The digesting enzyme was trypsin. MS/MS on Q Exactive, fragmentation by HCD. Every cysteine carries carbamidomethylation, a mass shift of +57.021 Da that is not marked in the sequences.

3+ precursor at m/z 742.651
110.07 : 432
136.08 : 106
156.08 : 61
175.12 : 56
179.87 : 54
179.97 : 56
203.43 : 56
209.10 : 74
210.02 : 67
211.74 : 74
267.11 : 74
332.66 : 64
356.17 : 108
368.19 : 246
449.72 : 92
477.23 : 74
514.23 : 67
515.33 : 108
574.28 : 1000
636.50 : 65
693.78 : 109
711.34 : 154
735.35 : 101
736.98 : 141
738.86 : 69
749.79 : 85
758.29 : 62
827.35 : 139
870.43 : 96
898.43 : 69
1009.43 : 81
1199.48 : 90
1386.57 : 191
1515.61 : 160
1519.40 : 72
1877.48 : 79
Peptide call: RAHQGNAYEEDDEHPGMNR (prob. 0.99)
Theoretical neutral mass: 2224.9304 Da
Bond coverage: 9 of 18
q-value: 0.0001
Measured neutral mass: 2224.931 Da
Order not shown by the fragments: R1-N6, E10-D12, G16-N18
Marked peaks:
110.07 : 432 (immonium H)
136.08 : 106 (immonium Y)
156.08 : 61 (?)
175.12 : 56 (y1)
179.87 : 54 (?)
179.97 : 56 (?)
203.43 : 56 (?)
209.10 : 74 (internal AH)
210.02 : 67 (?)
211.74 : 74 (?)
267.11 : 74 (internal EH)
332.66 : 64 (b6^2)
356.17 : 108 (y6^2)
368.19 : 246 (b7^2)
449.72 : 92 (b8^2)
477.23 : 74 (y4)
514.23 : 67 (b9^2)
515.33 : 108 (?)
574.28 : 1000 (y5)
636.50 : 65 (?)
693.78 : 109 (b12^2)
711.34 : 154 (y6)
735.35 : 101 (b7)
736.98 : 141 (parent-NH3^3)
738.86 : 69 (?)
749.79 : 85 (b13-NH3^2)
758.29 : 62 (?)
827.35 : 139 (?)
870.43 : 96 (a8)
898.43 : 69 (b8)
1009.43 : 81 (?)
1199.48 : 90 (y10)
1386.57 : 191 (b12)
1515.61 : 160 (b13)
1519.40 : 72 (?)
1877.48 : 79 (?)